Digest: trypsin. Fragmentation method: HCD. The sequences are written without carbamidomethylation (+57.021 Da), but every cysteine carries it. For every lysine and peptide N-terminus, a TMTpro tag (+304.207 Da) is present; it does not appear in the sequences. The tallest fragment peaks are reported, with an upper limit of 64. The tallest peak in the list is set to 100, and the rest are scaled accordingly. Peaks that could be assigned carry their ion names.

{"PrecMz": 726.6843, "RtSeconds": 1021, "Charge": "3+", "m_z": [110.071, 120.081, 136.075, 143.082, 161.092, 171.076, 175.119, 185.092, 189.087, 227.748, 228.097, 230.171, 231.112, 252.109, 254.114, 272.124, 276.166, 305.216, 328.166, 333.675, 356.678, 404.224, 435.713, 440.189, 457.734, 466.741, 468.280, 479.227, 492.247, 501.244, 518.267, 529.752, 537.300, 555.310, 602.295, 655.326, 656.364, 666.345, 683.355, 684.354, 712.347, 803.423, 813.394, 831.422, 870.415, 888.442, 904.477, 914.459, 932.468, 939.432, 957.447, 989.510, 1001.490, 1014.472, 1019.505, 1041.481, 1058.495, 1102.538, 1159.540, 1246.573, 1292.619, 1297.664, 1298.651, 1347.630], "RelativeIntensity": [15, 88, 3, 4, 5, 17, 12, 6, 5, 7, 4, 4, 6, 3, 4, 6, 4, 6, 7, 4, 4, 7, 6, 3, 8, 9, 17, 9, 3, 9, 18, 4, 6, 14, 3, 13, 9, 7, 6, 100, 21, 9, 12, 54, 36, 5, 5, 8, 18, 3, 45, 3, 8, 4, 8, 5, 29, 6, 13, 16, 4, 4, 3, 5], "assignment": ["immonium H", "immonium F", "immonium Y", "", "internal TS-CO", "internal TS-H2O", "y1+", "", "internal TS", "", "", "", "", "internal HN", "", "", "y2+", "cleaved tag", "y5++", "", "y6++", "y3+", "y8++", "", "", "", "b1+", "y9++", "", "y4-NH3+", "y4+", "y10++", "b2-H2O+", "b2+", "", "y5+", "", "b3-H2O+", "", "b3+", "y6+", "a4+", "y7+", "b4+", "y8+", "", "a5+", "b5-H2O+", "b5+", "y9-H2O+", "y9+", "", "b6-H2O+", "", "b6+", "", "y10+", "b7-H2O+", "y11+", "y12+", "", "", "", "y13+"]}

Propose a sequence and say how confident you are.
{"YSEFTSTTSGTGHNQTR": 0.99}

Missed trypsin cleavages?
Missed cleavages: none.